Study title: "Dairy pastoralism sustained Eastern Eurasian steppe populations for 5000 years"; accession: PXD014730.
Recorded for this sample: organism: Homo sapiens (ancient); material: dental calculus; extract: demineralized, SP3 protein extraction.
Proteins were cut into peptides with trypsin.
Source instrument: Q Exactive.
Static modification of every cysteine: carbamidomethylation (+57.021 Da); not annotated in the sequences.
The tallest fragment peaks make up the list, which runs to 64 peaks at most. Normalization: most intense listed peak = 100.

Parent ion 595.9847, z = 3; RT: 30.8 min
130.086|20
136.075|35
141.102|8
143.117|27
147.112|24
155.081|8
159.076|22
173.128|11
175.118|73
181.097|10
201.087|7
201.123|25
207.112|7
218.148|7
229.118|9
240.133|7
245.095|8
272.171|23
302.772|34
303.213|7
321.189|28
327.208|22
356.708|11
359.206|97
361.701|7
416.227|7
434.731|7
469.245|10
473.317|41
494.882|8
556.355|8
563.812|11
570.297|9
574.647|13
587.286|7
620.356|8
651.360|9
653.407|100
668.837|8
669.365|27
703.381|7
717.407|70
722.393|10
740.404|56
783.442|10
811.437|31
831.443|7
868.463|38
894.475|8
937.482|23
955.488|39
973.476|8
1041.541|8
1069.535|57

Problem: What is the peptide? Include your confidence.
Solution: EGLRNVAAGSNPM(+15.99)GIKR - very strong

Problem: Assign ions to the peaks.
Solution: 159.076 -> a2, 175.118 -> y1, 245.095 -> internal PM(+15.99), 303.213 -> y2, 327.208 -> y6-CH4SO²⁺, 359.206 -> y6²⁺, 361.701 -> b7-H2O²⁺, 416.227 -> y7²⁺, 434.731 -> b9²⁺, 469.245 -> b10-H2O²⁺, 473.317 -> y4, 556.355 -> y5-CH4SO, 570.297 -> b5, 574.647 -> precursor-CH4SO³⁺, 620.356 -> y5, 651.360 -> b6-H2O, 653.407 -> y6-CH4SO, 669.365 -> b6, 717.407 -> y6, 722.393 -> b7-H2O, 740.404 -> b7, 783.442 -> a8, 811.437 -> b8, 831.443 -> y7, 868.463 -> b9, 937.482 -> b10-H2O, 955.488 -> b10, 1041.541 -> a11, 1069.535 -> b11

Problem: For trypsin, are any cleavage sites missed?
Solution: Uncut after R4 and K16; total 2.

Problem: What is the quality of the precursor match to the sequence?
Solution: m/z calculated: 595.9845. Resulting error: +0.4 ppm.